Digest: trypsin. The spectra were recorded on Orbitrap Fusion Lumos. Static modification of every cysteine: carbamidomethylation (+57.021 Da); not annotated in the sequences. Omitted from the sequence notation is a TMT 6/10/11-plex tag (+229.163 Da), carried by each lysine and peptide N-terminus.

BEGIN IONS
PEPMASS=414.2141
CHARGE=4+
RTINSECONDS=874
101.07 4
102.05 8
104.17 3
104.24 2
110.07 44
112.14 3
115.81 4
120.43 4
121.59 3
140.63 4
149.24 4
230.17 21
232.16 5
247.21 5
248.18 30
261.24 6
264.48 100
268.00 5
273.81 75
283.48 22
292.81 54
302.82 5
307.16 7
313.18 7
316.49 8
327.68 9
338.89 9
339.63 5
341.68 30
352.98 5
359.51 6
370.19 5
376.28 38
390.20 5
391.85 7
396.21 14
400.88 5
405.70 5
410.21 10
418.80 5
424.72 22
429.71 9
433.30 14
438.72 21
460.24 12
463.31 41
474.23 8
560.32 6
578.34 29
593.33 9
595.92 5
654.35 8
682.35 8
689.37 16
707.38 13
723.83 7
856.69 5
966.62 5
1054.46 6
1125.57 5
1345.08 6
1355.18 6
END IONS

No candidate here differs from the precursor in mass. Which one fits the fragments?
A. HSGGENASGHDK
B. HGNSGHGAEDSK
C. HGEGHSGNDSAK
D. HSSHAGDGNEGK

Answer B: HGNSGHGAEDSK.

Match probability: 99%
Peak assignments:
102.05 → imm. E
110.07 → imm. H
230.17 → cleaved tag
232.16 → y2++
273.81 → b6+++
292.81 → b7+++
316.49 → b8+++
341.68 → b5++
359.51 → b9+++
376.28 → y1+
410.21 → b6++
429.71 → b7-H2O++
438.72 → b7++
463.31 → y2+
474.23 → b8++
560.32 → y3-H2O+
578.34 → y3+
654.35 → a5+
682.35 → b5+
689.37 → y4-H2O+
707.38 → y4+